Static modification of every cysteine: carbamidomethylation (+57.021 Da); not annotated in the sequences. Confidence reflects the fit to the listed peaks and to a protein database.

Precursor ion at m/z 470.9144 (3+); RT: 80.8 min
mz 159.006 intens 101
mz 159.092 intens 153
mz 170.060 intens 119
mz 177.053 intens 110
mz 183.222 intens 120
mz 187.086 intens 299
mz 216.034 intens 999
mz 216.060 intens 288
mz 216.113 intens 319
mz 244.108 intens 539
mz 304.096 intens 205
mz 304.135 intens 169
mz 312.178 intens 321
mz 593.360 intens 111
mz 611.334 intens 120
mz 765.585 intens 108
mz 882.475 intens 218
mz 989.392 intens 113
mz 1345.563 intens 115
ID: GWVWSLAALDHR
Probability: 0.90
Formula: C66H95N19O16; Monoisotopic mass: 1409.7204 Da; Precursor error: +0.7 ppm; Intensity explained: 37%; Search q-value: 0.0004; Protein match: F-box/WD repeat-containing protein 9 (FBXW9, Q2T9T9); Position in protein: 227-238; Taxon: Bos taurus
Matched peaks: 312.178 (y2+) | 611.334 (y5+) | 882.475 (y8+) | 244.108 (b2+) | 216.113 (a2+) | 159.092 (Imm-W)

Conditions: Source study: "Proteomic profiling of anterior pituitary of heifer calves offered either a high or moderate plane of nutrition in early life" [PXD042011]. Sample source (organism): Bos taurus. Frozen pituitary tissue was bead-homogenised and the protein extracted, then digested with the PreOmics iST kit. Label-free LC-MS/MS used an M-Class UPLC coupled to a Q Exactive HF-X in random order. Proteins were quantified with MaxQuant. Recorded for this sample: material: anterior pituitary; time: 21 weeks of age. Digested with trypsin. Ion dissociation was performed by HCD.